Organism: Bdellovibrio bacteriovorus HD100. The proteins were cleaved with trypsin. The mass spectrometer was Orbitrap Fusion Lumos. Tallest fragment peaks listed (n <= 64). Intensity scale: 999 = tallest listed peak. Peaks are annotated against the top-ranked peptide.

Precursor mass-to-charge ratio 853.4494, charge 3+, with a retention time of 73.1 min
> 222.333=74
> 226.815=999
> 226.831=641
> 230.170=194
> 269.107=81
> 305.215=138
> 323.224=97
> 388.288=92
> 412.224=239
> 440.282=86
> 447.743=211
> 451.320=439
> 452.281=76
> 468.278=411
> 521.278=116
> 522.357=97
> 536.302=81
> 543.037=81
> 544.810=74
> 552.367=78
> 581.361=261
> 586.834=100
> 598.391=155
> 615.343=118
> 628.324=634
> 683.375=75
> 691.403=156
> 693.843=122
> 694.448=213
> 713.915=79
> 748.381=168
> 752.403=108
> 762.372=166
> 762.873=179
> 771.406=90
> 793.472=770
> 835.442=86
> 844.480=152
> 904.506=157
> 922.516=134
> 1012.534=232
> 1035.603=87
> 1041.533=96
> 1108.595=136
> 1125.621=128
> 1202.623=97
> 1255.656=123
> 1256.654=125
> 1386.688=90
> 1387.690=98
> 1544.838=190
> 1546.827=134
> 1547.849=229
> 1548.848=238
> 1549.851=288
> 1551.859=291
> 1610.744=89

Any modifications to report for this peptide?
Yes, the peptide carries a TMTpro tag on the N-terminus and a TMTpro tag on K17.

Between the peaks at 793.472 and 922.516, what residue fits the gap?
It works out to 129.044, which fits glutamate (E) (residue mass 129.043).

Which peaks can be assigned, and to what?
- 793.472: y5
- 628.324: b8^2+
- 451.320: y1
- 412.224: b4^2+
- 447.743: b5^2+
- 762.873: b10^2+ 13C
- 762.372: b10^2+
- 904.506: y6-H2O
- 305.215: intact tag
- 922.516: y6
- 1256.654: b8 13C
- 1255.656: b8
- 693.843: b9^2+
- 615.343: b2
- 521.278: b6^2+
- 752.403: b3
- 586.834: y8^2+
- 1387.690: b9 13C
- 1041.533: b6
- 1386.688: b9
- 1035.603: y7
- 552.367: y2
- 452.281: b1

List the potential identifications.
[TMTpro]-FYHAAFVDMHLEPGSTK[TMTpro]
Match confidence: secure, 99%
Probably mixed in: [TMTpro]-YLLGNQDFK[TMTpro] (2+), giving b2 581.361, y2 598.391, b3 694.448, y6 1012.534, b7 1108.595, y7 1125.621